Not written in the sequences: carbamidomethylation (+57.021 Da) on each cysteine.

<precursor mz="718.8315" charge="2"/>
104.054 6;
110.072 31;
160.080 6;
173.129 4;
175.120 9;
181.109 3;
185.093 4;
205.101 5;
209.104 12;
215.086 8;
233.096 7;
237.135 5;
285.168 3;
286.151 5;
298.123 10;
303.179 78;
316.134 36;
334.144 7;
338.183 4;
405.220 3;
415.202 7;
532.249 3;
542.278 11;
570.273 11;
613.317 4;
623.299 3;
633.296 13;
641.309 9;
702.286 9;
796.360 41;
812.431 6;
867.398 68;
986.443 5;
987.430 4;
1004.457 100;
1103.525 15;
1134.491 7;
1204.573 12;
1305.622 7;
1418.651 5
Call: MTTVHAYTNDQR, very strong, 99%
Mods: none
Monoisotopic mass: 1435.6514 Da
Mass error: -2.1 ppm
Explained intensity: 92%
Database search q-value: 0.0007
From protein: Glyceraldehyde-3-phosphate dehydrogenase 2 (gap2, A0ABY3Z951)
Order not fixed by the main ion series: N9-D10
Fragment matches: y1 (175.120); y2 (303.179); y4 (532.249); y5 (633.296); y6 (796.360); y7 (867.398); y8 (1004.457); y9 (1103.525); y10 (1204.573); y11 (1305.622); b2 (233.096); b3 (334.144); b5 (570.273); b6 (641.309); b10 (1134.491); y2-H2O (285.168); y2-NH3 (286.151); y8-H2O (986.443); y8-NH3 (987.430); b2-H2O (215.086); b3-H2O (316.134); b4-H2O (415.202); b6-H2O (623.299); a2 (205.101); a5 (542.278); a6 (613.317); int(HA-CO) (181.109); int(HA) (209.104); int(VH) (237.135); int(TVH) (338.183); imm M (104.054); imm H (110.072)

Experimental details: Sample organism: Streptomyces rimosus subsp. rimosus. Conditions of this sample: material: cells. Protease used: trypsin. Spectra were acquired on Q Exactive HF. Where isotope peaks gave a fragment's charge, it was converted to its singly charged m/z.